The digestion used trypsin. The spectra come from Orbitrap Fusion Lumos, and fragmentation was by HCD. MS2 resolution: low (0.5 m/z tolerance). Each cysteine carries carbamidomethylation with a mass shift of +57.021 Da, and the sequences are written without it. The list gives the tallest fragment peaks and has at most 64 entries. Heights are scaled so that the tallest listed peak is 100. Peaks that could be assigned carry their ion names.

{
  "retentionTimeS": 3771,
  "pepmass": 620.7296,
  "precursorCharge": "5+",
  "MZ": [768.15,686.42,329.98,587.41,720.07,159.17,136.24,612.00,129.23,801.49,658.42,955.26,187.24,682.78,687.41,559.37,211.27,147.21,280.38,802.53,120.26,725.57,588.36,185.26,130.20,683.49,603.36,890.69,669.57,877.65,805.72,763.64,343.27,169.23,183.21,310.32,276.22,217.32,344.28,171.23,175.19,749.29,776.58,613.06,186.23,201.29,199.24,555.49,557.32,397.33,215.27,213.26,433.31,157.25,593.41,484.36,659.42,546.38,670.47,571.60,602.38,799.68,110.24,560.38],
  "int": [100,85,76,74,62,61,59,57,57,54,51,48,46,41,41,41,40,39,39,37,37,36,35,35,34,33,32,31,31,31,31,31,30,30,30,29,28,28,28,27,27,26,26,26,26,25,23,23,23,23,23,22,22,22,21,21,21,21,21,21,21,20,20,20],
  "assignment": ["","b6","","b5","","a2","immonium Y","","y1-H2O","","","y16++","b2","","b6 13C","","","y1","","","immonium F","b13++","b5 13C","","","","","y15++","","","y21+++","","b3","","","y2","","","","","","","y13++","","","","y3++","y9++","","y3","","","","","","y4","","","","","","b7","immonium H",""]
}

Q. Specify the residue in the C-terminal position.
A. Lysine [K].

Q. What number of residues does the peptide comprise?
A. It contains 27 residues.

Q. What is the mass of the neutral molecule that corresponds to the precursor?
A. Neutral mass = 5 × (m/z − 1.00728) = 3098.612 Da.

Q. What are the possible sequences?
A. GERPFVLGPTHEEVITDLIRNELSSYK
Estimated probability: 99%

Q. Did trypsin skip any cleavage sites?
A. Missed cleavage count: 1; located after R20.

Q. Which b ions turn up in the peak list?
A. b2, b3, b5, b6, b7 and b13.

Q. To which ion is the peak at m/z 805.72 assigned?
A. Ion y21+++ is the peak at m/z 805.72: the last 21 residues (LGPTHEEVITDLIRNELSSYK), charge 3+.

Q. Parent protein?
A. Proline--tRNA ligase (proS, Q8X8W2), residues 100 to 126.